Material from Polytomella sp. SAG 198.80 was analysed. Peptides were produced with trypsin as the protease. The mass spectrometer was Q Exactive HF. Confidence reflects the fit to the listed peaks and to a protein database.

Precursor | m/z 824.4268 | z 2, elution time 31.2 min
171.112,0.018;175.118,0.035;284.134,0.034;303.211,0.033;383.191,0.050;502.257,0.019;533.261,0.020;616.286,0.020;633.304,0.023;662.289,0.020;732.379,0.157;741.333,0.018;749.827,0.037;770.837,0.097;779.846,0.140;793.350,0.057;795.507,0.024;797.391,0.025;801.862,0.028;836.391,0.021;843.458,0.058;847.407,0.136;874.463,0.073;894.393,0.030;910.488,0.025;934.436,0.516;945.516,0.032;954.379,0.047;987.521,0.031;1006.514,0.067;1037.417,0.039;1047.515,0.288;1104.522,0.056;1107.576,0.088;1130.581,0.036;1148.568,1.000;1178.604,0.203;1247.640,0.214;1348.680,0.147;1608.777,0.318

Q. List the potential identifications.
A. VAETVTLSDVNALC[+57.0215]R
Probability: 90%

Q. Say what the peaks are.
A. 175.12 -> y1+; 633.30 -> y5+; 732.38 -> y6+; 847.41 -> y7+; 934.44 -> y8+; 1047.52 -> y9+; 1148.57 -> y10+; 1247.64 -> y11+; 1348.68 -> y12+; 171.11 -> b2+; 616.29 -> y5-NH3+; 383.19 -> b4-H2O+